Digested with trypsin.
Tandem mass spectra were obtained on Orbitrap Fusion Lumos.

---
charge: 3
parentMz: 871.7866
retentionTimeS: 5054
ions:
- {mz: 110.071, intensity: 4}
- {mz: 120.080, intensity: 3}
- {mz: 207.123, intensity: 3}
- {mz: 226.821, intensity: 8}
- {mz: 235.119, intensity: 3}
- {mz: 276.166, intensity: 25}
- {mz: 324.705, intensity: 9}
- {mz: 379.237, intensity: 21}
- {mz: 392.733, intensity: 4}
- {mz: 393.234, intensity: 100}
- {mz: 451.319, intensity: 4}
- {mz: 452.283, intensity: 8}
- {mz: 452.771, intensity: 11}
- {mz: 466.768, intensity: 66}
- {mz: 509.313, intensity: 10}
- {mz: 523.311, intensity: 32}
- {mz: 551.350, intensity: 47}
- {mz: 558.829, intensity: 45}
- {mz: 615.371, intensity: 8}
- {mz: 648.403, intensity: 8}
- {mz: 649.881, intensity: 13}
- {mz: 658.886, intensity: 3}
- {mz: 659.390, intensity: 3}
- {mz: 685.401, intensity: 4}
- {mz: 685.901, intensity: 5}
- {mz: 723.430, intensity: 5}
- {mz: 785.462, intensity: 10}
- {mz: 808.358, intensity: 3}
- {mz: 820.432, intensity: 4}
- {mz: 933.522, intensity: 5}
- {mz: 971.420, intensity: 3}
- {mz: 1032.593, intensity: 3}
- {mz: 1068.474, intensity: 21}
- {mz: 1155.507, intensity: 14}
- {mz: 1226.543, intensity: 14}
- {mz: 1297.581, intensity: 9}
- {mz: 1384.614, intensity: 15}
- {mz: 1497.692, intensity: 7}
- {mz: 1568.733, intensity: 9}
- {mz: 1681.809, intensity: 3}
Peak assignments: 393.234 b4++; 466.768 b5++; 551.350 b2; 558.829 b7++; 523.311 b6++; 276.166 y2; 1068.474 y9; 1384.614 y13; 1226.543 y11; 1155.507 y10; 649.881 b9-H2O++; 785.462 b4; 1297.581 y12; 1568.733 y15; 648.403 b3; 615.371 b8++; 452.283 b1; 1497.692 y14; 685.901 b10-H2O++ isotope; 110.071 immonium H; 685.401 b10-H2O++; 659.390 b9++ isotope; 235.119 PH internal; 658.886 b9++; 971.420 y8; 120.080 immonium F; 1681.809 y16; 808.358 y7; 207.123 PH-CO internal
Match: [+304.2071]-FVPHFIALSAASPYMQGTDTR - 0.99
Modifications: a TMTpro tag on the N-terminus | Molecular formula: C113[13C]7H182N28[15N]2O33S | Mass error: -0.1 ppm | Intensity explained: 85% | Measured neutral mass: 2612.338 Da | Order taken from the database: M15-D19, T20-R21
Likely co-fragmented peptide: [+304.2071]-IEDGTIVTSDIADAAINSAK[+304.2071] (3+, m/z 871.48): 451.319 y1; 723.430 y4; 820.432 b5; 933.522 b6; 1032.593 b7